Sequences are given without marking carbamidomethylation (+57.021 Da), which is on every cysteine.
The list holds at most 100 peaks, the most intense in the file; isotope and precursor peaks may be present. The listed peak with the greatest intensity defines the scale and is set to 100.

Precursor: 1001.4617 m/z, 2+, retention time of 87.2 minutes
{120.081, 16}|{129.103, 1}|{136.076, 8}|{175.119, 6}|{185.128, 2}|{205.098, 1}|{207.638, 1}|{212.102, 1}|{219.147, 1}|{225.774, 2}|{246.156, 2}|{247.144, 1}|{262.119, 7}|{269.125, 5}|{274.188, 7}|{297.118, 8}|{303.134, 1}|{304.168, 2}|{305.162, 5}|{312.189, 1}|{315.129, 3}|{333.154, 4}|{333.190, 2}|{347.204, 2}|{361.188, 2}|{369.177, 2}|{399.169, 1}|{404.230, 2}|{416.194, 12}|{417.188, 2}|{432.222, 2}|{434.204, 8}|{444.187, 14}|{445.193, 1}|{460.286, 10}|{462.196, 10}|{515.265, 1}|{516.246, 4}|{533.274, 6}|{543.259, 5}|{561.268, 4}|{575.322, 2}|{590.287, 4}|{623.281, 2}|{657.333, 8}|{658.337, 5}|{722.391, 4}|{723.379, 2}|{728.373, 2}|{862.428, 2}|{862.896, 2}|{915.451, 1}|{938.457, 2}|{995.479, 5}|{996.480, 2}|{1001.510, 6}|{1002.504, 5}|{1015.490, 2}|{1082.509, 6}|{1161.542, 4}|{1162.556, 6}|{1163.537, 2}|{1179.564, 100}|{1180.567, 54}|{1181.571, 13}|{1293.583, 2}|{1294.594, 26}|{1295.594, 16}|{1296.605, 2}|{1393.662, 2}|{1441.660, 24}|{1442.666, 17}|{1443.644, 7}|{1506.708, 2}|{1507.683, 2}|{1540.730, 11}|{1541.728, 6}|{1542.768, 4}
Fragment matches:
175.119: y1
246.156: y2
347.204: y3
460.286: y4
575.322: y5
722.391: y6
938.457: y8
995.479: y9
1082.509: y10
1179.564: y11
590.287: y11++
1294.594: y12
1441.660: y13
1540.730: y14
315.129: b4
462.196: b5
561.268: b6
1161.542: y11-H2O
297.118: b4-H2O
444.187: b5-H2O
543.259: b6-H2O
434.204: a5
533.274: a6
205.098: internal GF
247.144: internal FV
262.119: internal GGF
304.168: internal GFV
333.154: internal AGGF
361.188: internal GGFV
120.081: Imm-F
445.193: b5-H2O isotope
996.480: y9 isotope
1162.556: y11-H2O isotope
1180.567: y11 isotope
1181.571: y11 2nd isotope
1295.594: y12 isotope
1296.605: y12 2nd isotope
1442.666: y13 isotope
1541.728: y14 isotope
Proposed sequence: EAGGFVFDPSGSEFDLTAR
ID confidence: 0.99
Other candidates: n/a
Molecular formula: C89H128N22O31
Calculated monoisotopic mass: 2000.9116 Da
Precursor error: -1.4 ppm
Intensity explained: 77%
Bond coverage: 14 of 18
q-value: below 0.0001
Source protein: Inositol monophosphatase 3 (IMP3, P54928)
Position in protein: 231-249
Order not fixed by the main ion series: E1-G4, S12-E13

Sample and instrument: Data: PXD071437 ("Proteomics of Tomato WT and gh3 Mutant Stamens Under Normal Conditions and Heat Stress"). Organism of origin: Solanum lycopersicum. Recorded for this sample: strain: Micro-Tom; material: stamens from 10 mm floral buds. Digestion was done with trypsin. Instrument of acquisition: Q Exactive.